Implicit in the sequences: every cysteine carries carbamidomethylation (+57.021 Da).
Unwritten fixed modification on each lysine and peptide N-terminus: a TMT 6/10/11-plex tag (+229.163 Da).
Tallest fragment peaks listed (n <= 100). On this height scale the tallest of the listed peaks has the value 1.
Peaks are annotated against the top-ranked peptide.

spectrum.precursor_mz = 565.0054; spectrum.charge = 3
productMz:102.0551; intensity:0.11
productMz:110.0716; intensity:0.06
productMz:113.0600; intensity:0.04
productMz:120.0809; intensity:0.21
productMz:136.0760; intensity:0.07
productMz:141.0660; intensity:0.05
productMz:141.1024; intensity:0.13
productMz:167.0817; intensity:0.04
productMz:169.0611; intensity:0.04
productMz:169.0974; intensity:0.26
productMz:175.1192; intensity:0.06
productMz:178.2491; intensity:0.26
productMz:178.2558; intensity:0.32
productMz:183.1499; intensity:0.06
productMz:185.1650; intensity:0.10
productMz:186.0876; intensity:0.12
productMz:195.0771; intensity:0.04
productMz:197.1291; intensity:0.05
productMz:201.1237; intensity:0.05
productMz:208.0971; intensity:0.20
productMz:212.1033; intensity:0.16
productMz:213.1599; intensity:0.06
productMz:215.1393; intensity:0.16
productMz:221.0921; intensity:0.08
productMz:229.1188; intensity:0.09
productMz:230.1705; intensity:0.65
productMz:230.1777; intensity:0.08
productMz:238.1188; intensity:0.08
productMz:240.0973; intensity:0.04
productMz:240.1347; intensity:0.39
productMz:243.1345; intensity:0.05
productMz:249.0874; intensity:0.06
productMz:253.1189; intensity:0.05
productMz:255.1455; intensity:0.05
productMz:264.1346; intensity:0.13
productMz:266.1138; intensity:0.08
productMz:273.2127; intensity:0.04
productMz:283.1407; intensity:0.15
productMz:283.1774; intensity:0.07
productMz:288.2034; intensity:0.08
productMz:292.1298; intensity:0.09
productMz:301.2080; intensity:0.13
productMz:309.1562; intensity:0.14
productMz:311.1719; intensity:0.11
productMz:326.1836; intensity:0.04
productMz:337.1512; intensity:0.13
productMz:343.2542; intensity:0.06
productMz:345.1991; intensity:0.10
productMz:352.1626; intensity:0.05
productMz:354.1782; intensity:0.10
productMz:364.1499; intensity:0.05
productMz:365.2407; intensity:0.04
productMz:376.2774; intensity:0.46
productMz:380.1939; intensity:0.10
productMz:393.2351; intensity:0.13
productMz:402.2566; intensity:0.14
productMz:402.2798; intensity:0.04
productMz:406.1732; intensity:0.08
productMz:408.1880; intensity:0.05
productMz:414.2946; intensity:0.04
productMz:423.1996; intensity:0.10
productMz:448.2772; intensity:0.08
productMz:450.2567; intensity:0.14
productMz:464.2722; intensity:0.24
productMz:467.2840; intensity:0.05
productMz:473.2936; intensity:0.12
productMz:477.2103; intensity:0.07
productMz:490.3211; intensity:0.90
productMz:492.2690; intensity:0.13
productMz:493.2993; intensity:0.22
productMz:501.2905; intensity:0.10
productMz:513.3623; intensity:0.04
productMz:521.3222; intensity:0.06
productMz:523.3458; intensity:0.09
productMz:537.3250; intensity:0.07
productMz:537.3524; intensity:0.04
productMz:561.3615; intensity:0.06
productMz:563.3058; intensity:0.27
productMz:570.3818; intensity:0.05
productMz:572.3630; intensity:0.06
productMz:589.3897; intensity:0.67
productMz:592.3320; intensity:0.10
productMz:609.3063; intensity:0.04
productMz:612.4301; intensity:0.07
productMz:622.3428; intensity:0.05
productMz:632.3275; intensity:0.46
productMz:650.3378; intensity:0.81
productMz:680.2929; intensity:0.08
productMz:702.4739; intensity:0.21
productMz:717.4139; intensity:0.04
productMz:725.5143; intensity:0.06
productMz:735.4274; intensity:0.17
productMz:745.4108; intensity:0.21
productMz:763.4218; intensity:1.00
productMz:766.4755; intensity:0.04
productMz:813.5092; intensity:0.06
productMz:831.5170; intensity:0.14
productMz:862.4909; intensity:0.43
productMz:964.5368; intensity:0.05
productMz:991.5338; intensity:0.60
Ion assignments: Imm-E (102.06) | Imm-F (120.08) | int LV-CO (185.17) | int SL (201.12) | int LV (213.16) | int EI-CO (215.14) | int VE (229.12) | intact tag (230.17) | int EI (243.13) | b1 (345.20) | y1 (376.28) | a2 (464.27) | y2-NH3 (473.29) | y2 (490.32) | b2 (492.27) | b3 (563.31) | y3-NH3 (572.36) | y3 (589.39) | a4 (622.34) | b4-H2O (632.33) | b4 (650.34) | y4 (702.47) | a5 (735.43) | b5-H2O (745.41) | b5 (763.42) | y5-H2O (813.51) | y5 (831.52) | b6 (862.49) | b7 (991.53)
ID: DFASLVEIVNK
Chance of being right: 99%
Mods: only the fixed ones
Precursor error: +4.7 ppm
Intensity explained: 57%
Backbone bonds with an ion: 10 of 10
Protein match: PAS modulated sigma54 specific transcriptional regulator, Fis family (Dhaf_2971, B8FYS1)
Protein positions: 396-406
Protein's organism: Desulfitobacterium hafniense
Observed mass: 1691.994 Da

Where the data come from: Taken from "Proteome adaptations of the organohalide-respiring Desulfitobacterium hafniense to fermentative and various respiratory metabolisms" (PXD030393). The sample originates from Desulfitobacterium hafniense DCB-2. Recorded for this sample: strain: DCB-2; material: cells; extract: OFF-Gel peptide fraction; fraction: 01. The protein sample was treated with trypsin for digestion. Recorded with HCD fragmentation (instrument: Orbitrap Fusion Lumos).